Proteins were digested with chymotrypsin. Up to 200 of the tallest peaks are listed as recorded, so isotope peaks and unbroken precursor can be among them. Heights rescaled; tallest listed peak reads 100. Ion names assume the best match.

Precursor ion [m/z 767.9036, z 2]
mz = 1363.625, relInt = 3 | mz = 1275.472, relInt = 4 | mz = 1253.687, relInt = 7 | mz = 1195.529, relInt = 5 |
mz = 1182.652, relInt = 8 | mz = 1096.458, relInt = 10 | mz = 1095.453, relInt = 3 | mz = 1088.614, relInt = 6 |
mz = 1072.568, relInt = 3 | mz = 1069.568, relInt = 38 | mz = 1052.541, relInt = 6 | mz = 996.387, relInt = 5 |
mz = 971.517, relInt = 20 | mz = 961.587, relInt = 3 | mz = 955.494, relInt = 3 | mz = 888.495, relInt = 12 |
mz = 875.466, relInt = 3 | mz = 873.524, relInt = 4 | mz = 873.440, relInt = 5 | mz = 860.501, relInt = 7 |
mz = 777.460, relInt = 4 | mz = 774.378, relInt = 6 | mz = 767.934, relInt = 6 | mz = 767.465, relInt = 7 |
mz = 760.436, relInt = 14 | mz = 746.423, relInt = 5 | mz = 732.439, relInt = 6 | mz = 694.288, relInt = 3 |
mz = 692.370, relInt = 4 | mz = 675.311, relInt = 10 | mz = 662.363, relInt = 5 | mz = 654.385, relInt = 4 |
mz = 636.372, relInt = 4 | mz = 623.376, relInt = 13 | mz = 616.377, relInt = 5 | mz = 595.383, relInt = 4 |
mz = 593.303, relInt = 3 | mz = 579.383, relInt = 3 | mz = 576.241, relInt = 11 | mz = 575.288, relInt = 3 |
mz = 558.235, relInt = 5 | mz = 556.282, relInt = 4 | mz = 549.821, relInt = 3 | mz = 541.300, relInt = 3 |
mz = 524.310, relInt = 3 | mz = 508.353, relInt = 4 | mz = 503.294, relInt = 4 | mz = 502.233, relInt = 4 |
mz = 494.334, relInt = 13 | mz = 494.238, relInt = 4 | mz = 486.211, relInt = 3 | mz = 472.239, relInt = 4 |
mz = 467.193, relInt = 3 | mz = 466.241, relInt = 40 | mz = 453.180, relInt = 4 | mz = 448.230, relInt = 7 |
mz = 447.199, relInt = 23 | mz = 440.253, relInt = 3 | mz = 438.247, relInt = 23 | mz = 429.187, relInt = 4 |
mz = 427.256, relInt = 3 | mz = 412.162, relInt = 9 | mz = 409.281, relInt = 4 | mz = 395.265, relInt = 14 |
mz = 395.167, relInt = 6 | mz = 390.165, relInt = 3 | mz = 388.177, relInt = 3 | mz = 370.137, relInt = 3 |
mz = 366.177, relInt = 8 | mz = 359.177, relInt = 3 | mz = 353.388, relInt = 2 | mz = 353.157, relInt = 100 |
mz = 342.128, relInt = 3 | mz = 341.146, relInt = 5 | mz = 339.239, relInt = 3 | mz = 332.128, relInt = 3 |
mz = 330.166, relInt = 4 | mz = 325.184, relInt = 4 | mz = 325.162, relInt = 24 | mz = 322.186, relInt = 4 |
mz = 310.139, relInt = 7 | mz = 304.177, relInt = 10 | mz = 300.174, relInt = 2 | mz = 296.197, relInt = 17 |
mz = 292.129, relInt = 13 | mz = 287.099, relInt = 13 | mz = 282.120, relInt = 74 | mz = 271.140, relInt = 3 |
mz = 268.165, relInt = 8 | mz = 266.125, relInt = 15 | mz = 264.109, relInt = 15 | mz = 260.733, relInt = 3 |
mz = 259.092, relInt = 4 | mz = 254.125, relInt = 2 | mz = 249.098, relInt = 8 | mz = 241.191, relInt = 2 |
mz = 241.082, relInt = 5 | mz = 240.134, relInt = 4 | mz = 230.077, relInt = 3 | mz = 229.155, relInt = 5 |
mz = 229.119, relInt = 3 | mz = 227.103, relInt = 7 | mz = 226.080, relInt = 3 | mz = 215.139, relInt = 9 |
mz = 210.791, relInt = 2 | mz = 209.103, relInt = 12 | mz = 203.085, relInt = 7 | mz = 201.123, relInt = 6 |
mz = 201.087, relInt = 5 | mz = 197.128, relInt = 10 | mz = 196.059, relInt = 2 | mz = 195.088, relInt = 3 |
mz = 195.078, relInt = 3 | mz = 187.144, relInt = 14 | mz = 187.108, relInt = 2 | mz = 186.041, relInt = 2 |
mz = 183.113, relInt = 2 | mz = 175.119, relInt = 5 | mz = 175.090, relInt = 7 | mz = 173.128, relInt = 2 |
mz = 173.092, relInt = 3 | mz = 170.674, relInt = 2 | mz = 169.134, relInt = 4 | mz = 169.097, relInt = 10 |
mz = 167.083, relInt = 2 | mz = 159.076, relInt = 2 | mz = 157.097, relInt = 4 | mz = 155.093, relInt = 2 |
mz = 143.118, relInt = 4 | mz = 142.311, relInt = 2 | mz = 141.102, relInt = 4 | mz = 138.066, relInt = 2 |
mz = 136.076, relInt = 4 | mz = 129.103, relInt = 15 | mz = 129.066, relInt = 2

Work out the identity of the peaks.
310.139: y2 +QY, 447.199: y3 +H, 576.241: y4 +E, 675.311: y5 +V, 774.378: y6 +V, 873.440: y7 +V, 1069.568: y9 +PV, 1182.652: y10 +L, 1253.687: y11 +A, 282.120: b3 +SGH, 353.157: b4 +A, 466.241: b5 +L, 662.363: b7 +PV, 860.501: b9 +VV, 1088.614: b11 +VE, 292.129: y2-H2O, 429.187: y3-H2O, 558.235: y4-H2O, 955.494: y8-NH3, 1052.541: y9-NH3, 264.109: b3-H2O, 448.230: b5-H2O, 254.125: a3, 325.162: a4, 438.247: a5, 169.134: internal-PV-CO, 195.088: internal-GH, 197.128: internal-PV, 201.123: internal-VE-CO, 209.103: internal-HA, 229.119: internal-VE, 266.125: internal-HQ, 296.197: internal-PVV, 322.186: internal-HAL, 366.177: internal-VEH, 395.167: internal-EHQ, 395.265: internal-PVVV, 409.281: internal-LPVV, 427.256: internal-VVVE, 494.238: internal-VEHQ, 494.334: internal-PVVVV, 623.376: internal-PVVVVE, 136.076: imm(Y)

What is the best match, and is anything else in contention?
SGHALPVVVVEHQY (prob. 99%)

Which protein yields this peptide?
Dimethylglycine dehydrogenase, mitochondrial (CELE_Y37E3.17, A0A486WWC6), residues 252 to 265.